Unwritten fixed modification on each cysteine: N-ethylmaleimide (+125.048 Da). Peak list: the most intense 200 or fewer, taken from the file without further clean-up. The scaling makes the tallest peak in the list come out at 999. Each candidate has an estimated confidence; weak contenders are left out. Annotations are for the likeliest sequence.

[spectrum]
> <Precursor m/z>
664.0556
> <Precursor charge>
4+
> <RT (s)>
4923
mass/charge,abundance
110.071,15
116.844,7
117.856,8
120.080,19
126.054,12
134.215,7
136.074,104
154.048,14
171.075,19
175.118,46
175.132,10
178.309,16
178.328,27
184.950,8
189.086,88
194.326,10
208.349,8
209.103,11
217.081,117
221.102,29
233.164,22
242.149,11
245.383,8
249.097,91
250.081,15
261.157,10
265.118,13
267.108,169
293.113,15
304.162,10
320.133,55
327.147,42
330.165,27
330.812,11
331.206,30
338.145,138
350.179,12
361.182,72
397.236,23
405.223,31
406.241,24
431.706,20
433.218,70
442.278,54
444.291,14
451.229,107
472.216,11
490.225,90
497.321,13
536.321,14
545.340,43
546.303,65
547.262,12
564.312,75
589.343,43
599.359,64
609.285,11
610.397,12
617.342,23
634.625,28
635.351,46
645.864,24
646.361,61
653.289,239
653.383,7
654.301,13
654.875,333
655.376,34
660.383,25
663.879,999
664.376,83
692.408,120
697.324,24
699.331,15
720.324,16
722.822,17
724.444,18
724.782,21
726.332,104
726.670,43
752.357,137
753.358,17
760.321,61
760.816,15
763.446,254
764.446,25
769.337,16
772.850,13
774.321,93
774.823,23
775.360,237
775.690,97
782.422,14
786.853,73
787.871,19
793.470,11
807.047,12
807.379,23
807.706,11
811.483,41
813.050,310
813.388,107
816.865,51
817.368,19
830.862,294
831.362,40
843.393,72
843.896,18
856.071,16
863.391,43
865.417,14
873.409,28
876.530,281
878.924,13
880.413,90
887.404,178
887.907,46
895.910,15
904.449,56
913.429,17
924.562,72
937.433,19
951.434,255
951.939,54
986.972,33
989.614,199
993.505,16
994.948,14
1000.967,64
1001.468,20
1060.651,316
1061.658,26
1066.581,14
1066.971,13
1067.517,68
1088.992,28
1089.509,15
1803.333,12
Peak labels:
ion	m/z
y(1)	175.118
y(2)	304.162
y(3)	361.182
y(4)	490.225
y(5)	653.289
y(5)^2	327.147
y(6)	752.357
y(7)	880.413
y(8)	993.505
y(16)^2	913.429
y(17)^2	994.948
y(19)^2	1088.992
b(2)	217.081
b(3)	330.165
y(4)-18	472.216
y(7)-17	863.391
y(7)-18^2	431.706
a(2)	189.086
imm(F)	120.080
imm(Y)	136.074
y(6) 13C	753.358
Interpretation: SEIFSTYADNQPGVLIQVYEGER with a calcium ion in place of two protons (+37.947 Da); the site is not settled
Confidence: high
Could also be: none

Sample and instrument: The study's record names Yarrowia lipolytica and Rhodotorula toruloides. Conditions of this sample: strain: IFO0880; material: cells; method: label-free data-dependent acquisition, Orbitrap Fusion Lumos. The proteins had been digested by trypsin. Fragmentation was done with HCD.